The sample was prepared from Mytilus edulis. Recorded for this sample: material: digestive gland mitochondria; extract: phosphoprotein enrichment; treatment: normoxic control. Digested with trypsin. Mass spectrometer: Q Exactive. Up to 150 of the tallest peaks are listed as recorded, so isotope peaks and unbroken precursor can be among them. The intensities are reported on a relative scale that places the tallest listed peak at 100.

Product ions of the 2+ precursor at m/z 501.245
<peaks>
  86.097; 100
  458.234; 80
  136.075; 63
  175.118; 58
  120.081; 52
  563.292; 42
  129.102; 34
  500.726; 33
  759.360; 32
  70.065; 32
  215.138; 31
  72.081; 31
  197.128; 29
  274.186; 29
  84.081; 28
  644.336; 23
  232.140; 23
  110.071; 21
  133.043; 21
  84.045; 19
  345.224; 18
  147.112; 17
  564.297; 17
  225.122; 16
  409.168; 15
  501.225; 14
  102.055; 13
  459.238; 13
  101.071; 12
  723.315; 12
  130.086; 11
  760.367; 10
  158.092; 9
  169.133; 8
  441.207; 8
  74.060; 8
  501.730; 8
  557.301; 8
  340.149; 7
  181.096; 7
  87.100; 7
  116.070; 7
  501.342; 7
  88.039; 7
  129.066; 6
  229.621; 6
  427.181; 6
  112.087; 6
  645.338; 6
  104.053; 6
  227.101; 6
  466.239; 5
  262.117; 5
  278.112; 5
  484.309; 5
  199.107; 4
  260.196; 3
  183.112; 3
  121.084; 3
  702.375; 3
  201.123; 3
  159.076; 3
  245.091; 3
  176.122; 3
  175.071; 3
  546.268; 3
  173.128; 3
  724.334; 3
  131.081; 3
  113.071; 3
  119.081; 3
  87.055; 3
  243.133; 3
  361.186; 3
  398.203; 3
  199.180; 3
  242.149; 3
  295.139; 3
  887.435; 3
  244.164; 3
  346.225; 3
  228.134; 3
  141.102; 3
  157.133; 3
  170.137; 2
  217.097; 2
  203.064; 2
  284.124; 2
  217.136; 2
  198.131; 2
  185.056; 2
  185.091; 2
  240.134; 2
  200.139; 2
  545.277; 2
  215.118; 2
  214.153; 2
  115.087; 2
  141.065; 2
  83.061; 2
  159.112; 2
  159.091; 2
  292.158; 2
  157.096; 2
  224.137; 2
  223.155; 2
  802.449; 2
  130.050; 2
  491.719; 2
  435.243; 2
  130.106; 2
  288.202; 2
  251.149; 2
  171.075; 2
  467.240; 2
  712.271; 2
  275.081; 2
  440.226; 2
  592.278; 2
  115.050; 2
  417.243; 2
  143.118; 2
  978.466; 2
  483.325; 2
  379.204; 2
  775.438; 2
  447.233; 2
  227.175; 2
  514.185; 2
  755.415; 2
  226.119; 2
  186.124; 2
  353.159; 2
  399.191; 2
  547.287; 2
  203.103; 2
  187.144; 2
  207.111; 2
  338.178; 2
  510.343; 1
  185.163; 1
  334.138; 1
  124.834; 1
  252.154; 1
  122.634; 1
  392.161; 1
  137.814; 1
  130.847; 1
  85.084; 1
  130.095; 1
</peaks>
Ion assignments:
175.118,y1
232.140,y2
361.186,y3
458.234,y4
229.621,y4++
557.301,y5
644.336,y6
759.360,y7
243.133,b2
158.092,y1-NH3
440.226,y4-H2O
441.207,y4-NH3
225.122,b2-H2O
340.149,b3-H2O
427.181,b4-H2O
102.055,a1
215.138,a2
169.133,int. VP-CO
175.071,int. DS-CO
185.056,int. DS-H2O
197.128,int. VP
199.107,int. PE-CO
203.064,int. DS
227.101,int. PE
284.124,int. PEG
70.065,Imm-P
72.081,Imm-V
84.045,Imm-E-H2O
86.097,Imm-L/I
88.039,Imm-D
112.087,Imm-R-NH3
87.100,Imm-L/I M+1
170.137,int. VP-CO M+1
176.122,y1 M+1
198.131,int. VP M+1
459.238,y4 M+1
645.338,y6 M+1
760.367,y7 M+1
Proposed sequence: ELDSVPEGR
Match confidence: high, 90%
Modified residues: none; Chemical formula: C41H68N12O17; Monoisotopic mass: 1000.4825 Da; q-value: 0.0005; Precursor neutral mass: 1000.475 Da; Stretches of unproven order: E1-L2